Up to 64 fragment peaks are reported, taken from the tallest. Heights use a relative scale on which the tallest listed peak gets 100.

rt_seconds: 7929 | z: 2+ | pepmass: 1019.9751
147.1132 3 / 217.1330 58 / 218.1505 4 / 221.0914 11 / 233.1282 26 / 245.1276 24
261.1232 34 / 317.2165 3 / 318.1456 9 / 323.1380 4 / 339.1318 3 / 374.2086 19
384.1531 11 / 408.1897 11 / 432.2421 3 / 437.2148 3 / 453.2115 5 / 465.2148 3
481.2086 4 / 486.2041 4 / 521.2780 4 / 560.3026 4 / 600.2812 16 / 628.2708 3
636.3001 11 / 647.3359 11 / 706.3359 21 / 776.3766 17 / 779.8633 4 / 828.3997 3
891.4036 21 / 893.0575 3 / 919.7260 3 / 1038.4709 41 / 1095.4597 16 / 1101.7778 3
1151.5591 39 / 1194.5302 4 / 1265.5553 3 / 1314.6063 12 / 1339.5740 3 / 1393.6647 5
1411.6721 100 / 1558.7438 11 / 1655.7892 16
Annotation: y1 = 147.1132; y2 = 218.1505; y3 = 317.2165; y4 = 432.2421; y5 = 560.3026; y6 = 647.3359; y7 = 776.3766; y8 = 891.4036; y9 = 1038.4709; y10 = 1151.5591; y11 = 1314.6063; y12 = 1411.6721; y12^2 = 706.3359; y13 = 1558.7438; y13^2 = 779.8633; y14 = 1655.7892; y14^2 = 828.3997; b2 = 221.0914; b3 = 384.1531; b4 = 481.2086; b5 = 628.2708; y12-H2O = 1393.6647; a4 = 453.2115; a5 = 600.2812; int PF-CO = 217.1330; int YP-CO = 233.1282; int PF = 245.1276; int YP = 261.1232; int GYP = 318.1456; int PYL = 374.2086; int YPF = 408.1897; int GYPF = 465.2148; int FPYL = 521.2780; int PYLFD = 636.3001
Assignment: YGYPFPYLFDESQDVAK (99%)
Molecular formula: C98H131N19O29; Explained intensity: 92%; Cleavages seen: 15 of 16; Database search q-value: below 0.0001; Observed mass: 2037.936 Da; Residues whose order the peaks leave open: Y1-G2

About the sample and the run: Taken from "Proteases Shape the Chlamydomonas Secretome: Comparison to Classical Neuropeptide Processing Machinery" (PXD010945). Species sampled: Chlamydomonas reinhardtii. The sample: material: soluble secretome of mating gametes; extract: SDS-PAGE gel slice, tryptic digest. The peptides come from proteins digested with trypsin. Instrument of acquisition: Orbitrap Fusion.